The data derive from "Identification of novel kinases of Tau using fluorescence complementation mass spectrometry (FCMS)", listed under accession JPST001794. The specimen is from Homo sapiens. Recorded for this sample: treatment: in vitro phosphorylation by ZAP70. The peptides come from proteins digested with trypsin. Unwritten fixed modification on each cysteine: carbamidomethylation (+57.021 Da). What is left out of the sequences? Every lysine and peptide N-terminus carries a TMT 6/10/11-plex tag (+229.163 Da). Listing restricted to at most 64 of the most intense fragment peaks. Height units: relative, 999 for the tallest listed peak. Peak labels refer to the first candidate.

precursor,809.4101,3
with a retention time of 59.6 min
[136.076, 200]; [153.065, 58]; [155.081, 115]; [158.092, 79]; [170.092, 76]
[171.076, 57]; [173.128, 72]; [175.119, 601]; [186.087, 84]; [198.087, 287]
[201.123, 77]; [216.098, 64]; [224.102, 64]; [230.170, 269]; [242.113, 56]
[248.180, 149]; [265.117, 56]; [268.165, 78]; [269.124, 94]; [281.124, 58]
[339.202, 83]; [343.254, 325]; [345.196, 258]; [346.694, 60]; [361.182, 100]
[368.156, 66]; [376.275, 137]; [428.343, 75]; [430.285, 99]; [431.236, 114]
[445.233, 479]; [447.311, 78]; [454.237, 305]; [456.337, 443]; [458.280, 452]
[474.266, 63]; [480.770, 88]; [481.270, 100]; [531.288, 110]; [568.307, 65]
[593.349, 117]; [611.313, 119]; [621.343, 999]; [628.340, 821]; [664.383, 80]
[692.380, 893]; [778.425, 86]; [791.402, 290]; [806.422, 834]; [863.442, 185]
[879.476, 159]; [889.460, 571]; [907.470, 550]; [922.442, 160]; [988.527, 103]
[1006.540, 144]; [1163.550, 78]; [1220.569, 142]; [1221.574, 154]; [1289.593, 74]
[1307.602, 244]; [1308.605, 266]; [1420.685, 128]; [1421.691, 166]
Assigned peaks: y1 175.119, y3 361.182, y4 474.266, y5 531.288, y6 628.340, y7 791.402, y8 922.442, y11 1163.550, y12 1220.569, y13 1307.602, y14 1420.685, b1 345.196, b2 458.280, b3 621.343, b4 692.380, b5 806.422, b6 907.470, b7 1006.540, y1-NH3 158.092, y6-NH3 611.313, y13-H2O 1289.593, b6-H2O 889.460, b7-H2O 988.527, a2 430.285, a3 593.349, a4 664.383, a5 778.425, a6 879.476, internal PG 155.081, internal TV-CO 173.128, internal AN 186.087, internal GGT(-h2o) 198.087, internal TV 201.123, internal NT 216.098, internal GT(-h2o)T-H2O 224.102, internal GT(-h2o)T 242.113, internal PGI 268.165, internal PGIA 339.202, imm(Y) 136.076, intact tag 230.170, y12 iso1 1221.574, y13 iso1 1308.605, y14 iso1 1421.691
Suggested sequence: DLYANTVLSGGT(-h2o)TMYPGIADR - 45%; or DLYANTVLSGGTT(-h2o)MYPGIADR - 45%
Too few site-determining ions to place the modification firmly.